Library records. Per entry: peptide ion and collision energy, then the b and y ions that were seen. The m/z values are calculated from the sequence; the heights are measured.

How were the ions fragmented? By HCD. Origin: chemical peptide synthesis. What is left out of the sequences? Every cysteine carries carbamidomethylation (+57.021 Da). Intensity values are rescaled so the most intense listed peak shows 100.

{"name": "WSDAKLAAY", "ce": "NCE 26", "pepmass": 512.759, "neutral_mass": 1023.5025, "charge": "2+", "mz": [182.081,253.118,274.119,324.155,351.184,386.703,389.146,422.222,437.239,460.183,565.334,588.278,636.372,701.362,751.398,772.399,838.430,843.436], "i": [100,45,27,4,1,2,6,6,3,4,12,2,24,6,73,19,85,35], "ann": ["y1","y2","b2","y3","b6++","b7++","b3","b8++","y4","b4","y5","b5","y6","b6","y7","b7","y8","b8"]}

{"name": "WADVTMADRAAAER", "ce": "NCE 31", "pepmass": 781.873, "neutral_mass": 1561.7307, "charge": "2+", "mz": [175.119,258.124,304.162,373.151,375.199,394.704,430.223,446.236,472.219,495.743,517.273,546.267,559.258,573.267,595.801,653.314,673.374,688.833,704.307,775.344,788.401,859.438,890.371,990.479,1046.472,1091.526,1188.547,1259.584,1388.626], "i": [39,8,1,21,3,1,2,3,4,3,9,6,2,2,100,14,20,4,3,1,1,2,6,2,3,1,3,3,21], "ann": ["y1","b2","y2","b3","y3","y7++","y8++","y4","b4","y9++","y5","y10++","b10++","b5","y11++","y12++","y6","y13++","b6","b7","y7","y8","b8","y9","b9","y10","b11","b12","b13"]}

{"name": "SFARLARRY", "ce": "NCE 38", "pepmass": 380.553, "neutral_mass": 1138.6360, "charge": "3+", "mz": [182.081,235.108,283.164,338.182,339.706,401.738,453.275,462.246,479.788,526.809,678.405], "i": [39,100,23,70,40,41,40,27,12,37,21], "ann": ["y1","b2","y4++","y2","y5++","b7++","y7++","b4","b8++","y8++","y5"]}

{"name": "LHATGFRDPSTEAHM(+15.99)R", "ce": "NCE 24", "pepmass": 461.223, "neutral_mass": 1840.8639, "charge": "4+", "mz": [175.119,230.110,251.150,265.629,322.154,322.187,330.150,380.674,424.190,449.730,459.213,472.716,473.886,480.257,498.257,507.569,507.580,530.250,531.248,541.773,556.591,576.934,592.296,656.818,659.293,692.336,710.325,760.341,760.849,760.866], "i": [4,5,46,21,4,5,2,2,1,8,14,18,3,1,3,16,16,10,100,5,1,19,6,14,3,3,7,1,3,3], "ann": ["y1","y3++","b2","y4++","y2","b3","y5++","y6++","y7++","b8++","y3","y8++","y12+++","b5","b9++","y13+++","b14+++","y4","y14+++","b10++","b15+++","y15+++","b11++","b12++","y5","b13++","y12++","y6","y13++","b14++"]}

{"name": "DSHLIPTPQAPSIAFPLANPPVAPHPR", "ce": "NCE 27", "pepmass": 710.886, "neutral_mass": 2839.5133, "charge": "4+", "mz": [175.119,272.172,340.125,382.701,387.224,422.575,431.227,435.751,453.209,492.772,495.256,506.283,528.291,530.775,561.982,566.293,577.320,579.301,584.833,594.333,618.012,622.817,633.359,663.346,676.389,679.359,693.050,706.893,714.878,742.412,764.394,773.442,788.412,796.778,798.954,836.938,842.470,870.494,890.996,893.480,926.515,984.537,989.505,1039.071,1055.574,1060.542,1168.659,1265.711,1412.780,1575.817], "i": [2,9,8,3,4,3,4,98,30,10,30,15,4,31,2,75,9,5,2,20,2,3,60,5,3,4,8,40,8,18,48,36,4,8,5,3,10,77,100,4,18,20,16,4,7,45,2,25,3,2], "ann": ["y1","y2","b3","b7++","y7++","y12+++","b8++","y8++","b4","y9++","b9++","y4","y10++","b10++","y16+++","b5","y5","b11++","y11++","y17+++","y18+++","b12++","y12++","b6","y6","b13++","y20+++","y13++","b14++","y14++","b7","y7","b15++","y23+++","y15++","b16++","y16++","y8","y17++","b17++","y18++","y9","b9","y20++","y10","b10","y11","y12","y13","b15"]}

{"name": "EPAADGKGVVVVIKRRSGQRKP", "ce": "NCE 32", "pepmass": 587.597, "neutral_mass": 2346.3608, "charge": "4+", "mz": [116.071,227.103,541.349,559.337,560.357,603.055,622.062,660.404,662.918,684.083,707.762,712.452,740.113,744.773,840.031], "i": [3,4,2,57,32,10,100,87,5,42,81,4,6,5,5], "ann": ["y1","b2","y14+++","b16+++","y15+++","y16+++","y17+++","y18+++","y11++","y19+++","y20+++","y12++","y21+++","b21+++","y15++"]}

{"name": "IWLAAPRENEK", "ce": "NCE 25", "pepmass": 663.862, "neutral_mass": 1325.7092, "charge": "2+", "mz": [147.113,276.155,300.171,390.198,413.255,457.738,484.292,514.280,555.329,590.809,607.320,675.342,772.395,843.432,914.469,937.525,1027.553,1051.568,1180.611,1213.632], "i": [14,2,100,2,29,5,14,40,9,2,59,2,45,38,69,2,86,3,8,2], "ann": ["y1","y2","b2","y3","b3","y8++","b4","y9++","b5","b10++","y10++","y5","y6","y7","y8","b8","y9","b9","b10","y10"]}

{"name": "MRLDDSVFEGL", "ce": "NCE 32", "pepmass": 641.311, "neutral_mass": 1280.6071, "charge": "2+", "mz": [132.102,189.123,318.166,409.197,465.234,516.260,631.287,718.319,817.387,964.456,1093.498,1150.520], "i": [33,41,7,2,5,6,21,27,100,62,52,24], "ann": ["y1","y2","y3","b7++","y4","b4","b5","b6","b7","b8","b9","b10"]}

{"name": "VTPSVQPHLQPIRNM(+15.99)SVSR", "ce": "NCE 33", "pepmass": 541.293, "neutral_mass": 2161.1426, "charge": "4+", "mz": [175.119,201.123,448.251,485.261,517.612,538.287,572.307,593.321,601.317,602.317,622.332,654.683,658.859,663.351,727.388,775.915,839.944,901.473,932.994], "i": [16,37,3,10,32,32,3,9,14,19,31,61,22,3,15,100,15,8,10], "ann": ["y1","b2","y4","y12+++","y13+++","y9++","b15+++","y15+++","b16+++","y10++","y16+++","y17+++","y11++","b18+++","y12++","y13++","y14++","b16++","y16++"]}

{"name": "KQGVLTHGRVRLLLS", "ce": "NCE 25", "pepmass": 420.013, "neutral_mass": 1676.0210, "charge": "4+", "mz": [106.050,110.071,219.134,257.161,350.889,384.572,413.251,422.266,455.289,457.301,474.296,486.972,516.983,524.667,525.830,526.335,576.354,627.382,632.896,682.430,710.941], "i": [32,3,3,2,23,15,38,14,2,25,17,29,18,84,92,70,100,4,38,3,4], "ann": ["y1","immonium H","y2","b2","y9+++","y10+++","b4","y11+++","y12+++","y8++","y13+++","b13+++","y14+++","b14+++","y9++","b5","y10++","b6","y11++","y12++","y13++"]}

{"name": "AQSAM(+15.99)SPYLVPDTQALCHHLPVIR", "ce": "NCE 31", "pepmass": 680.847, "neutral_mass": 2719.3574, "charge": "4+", "mz": [175.119,200.103,242.666,287.135,288.203,358.172,367.737,387.271,436.267,482.266,484.324,505.208,516.282,552.959,572.824,585.982,592.240,597.408,608.343,672.372,689.292,710.382,722.896,734.467,780.409,828.936,849.423,852.356,871.526,878.470,935.012,965.440,1016.543,1031.557,1064.508,1065.070,1108.586,1144.641,1215.678,1343.736,1656.864], "i": [6,8,1,2,1,1,2,1,1,1,23,2,3,45,3,3,4,7,5,3,3,1,17,7,10,100,1,16,4,7,2,11,1,3,2,2,1,2,1,1,1], "ann": ["y1","b2","y4++","b3","y2","b4","y6++","y3","y7++","y12+++","y4","b5","y8++","y14+++","y9++","y15+++","b6","y5","y10++","y11++","b7","y18+++","y12++","y6","y13++","y14++","b23+++","b8","y7","y15++","y16++","b9","y17++","y8","b10","y18++","y19++","y9","y10","y11","y14"]}

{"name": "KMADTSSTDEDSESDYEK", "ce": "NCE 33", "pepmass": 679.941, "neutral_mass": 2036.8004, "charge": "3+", "mz": [147.113,260.143,276.155,331.180,439.219,446.207,547.254,554.246,634.286,634.751,641.278,721.319,770.320,822.366,857.352,937.393,955.360,972.379,1066.436,1101.422,1181.463,1216.449], "i": [32,7,26,8,44,28,17,30,31,7,100,23,49,22,96,57,9,85,16,24,16,26], "ann": ["y1","b2","y2","b3","y3","b4","b5","y4","b6","b12++","y5","b7","y6","b8","y7","b9","y17++","y8","b10","y9","b11","y10"]}

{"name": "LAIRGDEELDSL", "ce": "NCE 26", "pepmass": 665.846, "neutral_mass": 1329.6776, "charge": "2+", "mz": [132.102,185.128,219.134,298.213,334.161,378.206,442.727,447.245,454.314,499.269,511.335,556.783,573.786,576.288,600.299,626.362,755.405,877.379,884.447,997.531,1033.480,1112.558,1146.564,1199.590,1217.601], "i": [19,10,83,1,15,1,23,5,9,13,1,69,1,2,34,11,19,1,100,77,3,95,4,21,2], "ann": ["y1","b2","y2","b3","y3","b7++","b8++","y4","b4","b9++","b5","b10++","y10++","y5","b11++","b6","b7","y8","b8","b9","y9","b10","y10","b11","y11"]}